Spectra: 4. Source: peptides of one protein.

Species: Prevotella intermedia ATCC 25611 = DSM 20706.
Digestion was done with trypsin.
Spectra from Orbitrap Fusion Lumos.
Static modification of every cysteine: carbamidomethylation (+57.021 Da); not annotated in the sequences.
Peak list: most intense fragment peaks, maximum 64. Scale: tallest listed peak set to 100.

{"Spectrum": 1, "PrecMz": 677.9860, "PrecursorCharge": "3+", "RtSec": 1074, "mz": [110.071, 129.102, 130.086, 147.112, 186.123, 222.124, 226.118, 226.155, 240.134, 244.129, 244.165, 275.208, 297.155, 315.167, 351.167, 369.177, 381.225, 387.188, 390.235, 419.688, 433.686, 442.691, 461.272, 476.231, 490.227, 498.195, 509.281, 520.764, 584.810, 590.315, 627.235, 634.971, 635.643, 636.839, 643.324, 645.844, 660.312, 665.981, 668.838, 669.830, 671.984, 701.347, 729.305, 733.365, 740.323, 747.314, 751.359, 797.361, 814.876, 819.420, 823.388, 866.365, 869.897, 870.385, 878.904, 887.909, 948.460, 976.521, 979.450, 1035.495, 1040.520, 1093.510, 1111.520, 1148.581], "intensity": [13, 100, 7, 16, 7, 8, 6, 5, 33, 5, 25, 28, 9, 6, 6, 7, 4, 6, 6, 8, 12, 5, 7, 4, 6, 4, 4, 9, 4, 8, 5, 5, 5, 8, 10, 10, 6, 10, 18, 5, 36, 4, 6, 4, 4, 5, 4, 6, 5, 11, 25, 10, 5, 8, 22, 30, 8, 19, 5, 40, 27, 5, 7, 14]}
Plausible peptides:
1. EKEGSTDHLSETQEADKK, 99%
Interpreted peaks:
147.112	y1 +K
275.208	y2 +K
390.235	y3 +D
461.272	y4 +A
590.315	y5 +E
819.420	y7 +TQ
948.460	y8 +E
1035.495	y9 +S
1148.581	y10 +L
643.324	y11^2 +H
751.359	y13^2 +TD
823.388	y15^2 +GS
887.909	y16^2 +E
634.971	y17^3 +K
387.188	b3 +EKE
747.314	b7
442.691	b8^2 +H
129.102	y1-H2O
130.086	y1-NH3
701.347	y6-NH3
814.876	y15-NH3^2
878.904	y16-H2O^2
240.134	b2-H2O
369.177	b3-H2O
729.305	b7-H2O
866.365	b8-H2O
433.686	b8-H2O^2
979.450	b9-H2O
490.227	b9-H2O^2
671.984	p-H2O^3
244.129	int DK
110.071	immonium H
Probable co-eluting peptide: EGKPTM[Oxidation]SVGAHPK (2+), giving y2 244.165, b3 315.167, y3 381.225, y5 509.281, y10 1040.520, b11 1111.520

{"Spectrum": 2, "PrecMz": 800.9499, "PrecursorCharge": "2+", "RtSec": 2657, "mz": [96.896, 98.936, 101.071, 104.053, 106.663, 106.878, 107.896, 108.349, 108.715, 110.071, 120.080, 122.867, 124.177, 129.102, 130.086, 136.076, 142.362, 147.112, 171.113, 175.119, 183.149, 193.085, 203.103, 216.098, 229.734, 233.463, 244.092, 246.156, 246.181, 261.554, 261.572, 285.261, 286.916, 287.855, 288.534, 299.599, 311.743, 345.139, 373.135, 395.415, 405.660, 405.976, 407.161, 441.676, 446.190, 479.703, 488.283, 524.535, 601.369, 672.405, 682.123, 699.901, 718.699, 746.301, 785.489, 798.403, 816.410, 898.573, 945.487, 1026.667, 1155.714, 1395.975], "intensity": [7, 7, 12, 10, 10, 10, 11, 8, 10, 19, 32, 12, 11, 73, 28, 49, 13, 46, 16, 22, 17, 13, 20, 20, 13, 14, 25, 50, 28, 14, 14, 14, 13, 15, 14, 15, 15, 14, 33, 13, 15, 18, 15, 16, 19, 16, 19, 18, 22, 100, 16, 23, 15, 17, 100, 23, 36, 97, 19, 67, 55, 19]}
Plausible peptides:
1. TTNEEKLLAILEAR, 99%
Interpreted peaks:
175.119	y1 +R
246.156	y2 +A
488.283	y4 +LE
601.369	y5 +I
672.405	y6 +A
785.489	y7 +L
898.573	y8 +L
1026.667	y9 +K
1155.714	y10 +E
699.901	y12^2 +NE
203.103	b2 +TT
446.190	b4 +NE
816.410	b7 +EKL
798.403	b7-H2O
216.098	int TN
244.092	int NE
345.139	int TNE
373.135	int NEE

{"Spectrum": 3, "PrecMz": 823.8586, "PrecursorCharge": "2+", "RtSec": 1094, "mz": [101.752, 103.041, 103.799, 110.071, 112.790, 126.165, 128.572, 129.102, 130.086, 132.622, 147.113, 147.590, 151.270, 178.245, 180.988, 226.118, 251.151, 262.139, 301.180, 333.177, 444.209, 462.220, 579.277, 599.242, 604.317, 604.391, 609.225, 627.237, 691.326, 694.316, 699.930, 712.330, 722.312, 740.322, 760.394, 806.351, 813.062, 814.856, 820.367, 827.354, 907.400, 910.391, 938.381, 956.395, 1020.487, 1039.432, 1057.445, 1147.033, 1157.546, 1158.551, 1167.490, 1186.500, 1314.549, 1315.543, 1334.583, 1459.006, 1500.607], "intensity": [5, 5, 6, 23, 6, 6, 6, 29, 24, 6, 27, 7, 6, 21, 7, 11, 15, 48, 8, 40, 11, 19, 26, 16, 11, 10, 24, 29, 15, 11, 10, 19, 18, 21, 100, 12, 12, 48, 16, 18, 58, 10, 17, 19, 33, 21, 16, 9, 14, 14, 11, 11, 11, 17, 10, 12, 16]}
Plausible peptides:
1. EGSTDHLSETQEADK, 99%
Interpreted peaks:
147.113	y1 +K
262.139	y2 +D
333.177	y3 +A
462.220	y4 +E
691.326	y6 +TQ
820.367	y7 +E
907.400	y8 +S
1020.487	y9 +L
1157.546	y10 +H
579.277	y10^2
627.237	b6
740.322	b7 +L
827.354	b8 +S
956.395	b9 +E
1057.445	b10 +T
1314.549	b12 +QE
1500.607	b14 +AD
129.102	y1-H2O
130.086	y1-NH3
444.209	y4-H2O
609.225	b6-H2O
722.312	b7-H2O
938.381	b9-H2O
1039.432	b10-H2O
1167.490	b11-H2O
599.242	a6
712.330	a7
814.856	p-H2O^2
251.151	int HL
110.071	immonium H
1158.551	y10 13C
1315.543	b12 13C

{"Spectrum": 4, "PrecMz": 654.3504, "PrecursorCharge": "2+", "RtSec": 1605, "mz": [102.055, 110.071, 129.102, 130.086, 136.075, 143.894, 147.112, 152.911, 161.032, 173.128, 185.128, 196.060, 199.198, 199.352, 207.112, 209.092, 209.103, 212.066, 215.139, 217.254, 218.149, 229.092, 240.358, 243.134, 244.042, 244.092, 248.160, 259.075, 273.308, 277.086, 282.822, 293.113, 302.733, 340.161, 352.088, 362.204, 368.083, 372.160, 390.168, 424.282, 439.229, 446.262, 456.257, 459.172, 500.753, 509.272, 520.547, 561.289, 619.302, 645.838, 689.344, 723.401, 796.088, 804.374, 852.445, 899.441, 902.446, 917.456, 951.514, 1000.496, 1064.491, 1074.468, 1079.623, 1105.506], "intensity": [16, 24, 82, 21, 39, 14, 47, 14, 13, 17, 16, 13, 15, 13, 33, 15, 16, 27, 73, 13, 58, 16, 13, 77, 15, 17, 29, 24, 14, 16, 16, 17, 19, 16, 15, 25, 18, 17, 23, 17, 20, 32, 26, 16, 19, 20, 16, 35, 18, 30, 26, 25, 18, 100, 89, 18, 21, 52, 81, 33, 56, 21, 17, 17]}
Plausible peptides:
1. NNKVELTFNTK, 99%
Interpreted peaks:
147.112	y1 +K
248.160	y2 +T
362.204	y3 +N
509.272	y4 +F
723.401	y6 +LT
852.445	y7 +E
951.514	y8 +V
229.092	b2 +NN
456.257	b4 +KV
129.102	y1-H2O
130.086	y1-NH3
212.066	b2-NH3
340.161	b3-NH3
439.229	b4-NH3
645.838	p-NH3^2
102.055	immonium E
Probable co-eluting peptide: IEM[Oxidation]IDQDEVAK (2+), giving y2 218.149, b2 243.134, b3 390.168, y4 446.262, y5 561.289, y6 689.344, y7 804.374, y8 917.456, y9 1064.491

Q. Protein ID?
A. Membrane protein insertase YidC (yidC, A0A2D3L8E2).

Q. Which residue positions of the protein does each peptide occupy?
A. NNKVELTFNTK (88-98), EKEGSTDHLSETQEADKK (237-254), EGSTDHLSETQEADK (239-253), TTNEEKLLAILEAR (582-595).

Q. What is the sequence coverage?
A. Together they cover 43 out of 638 residues (7%).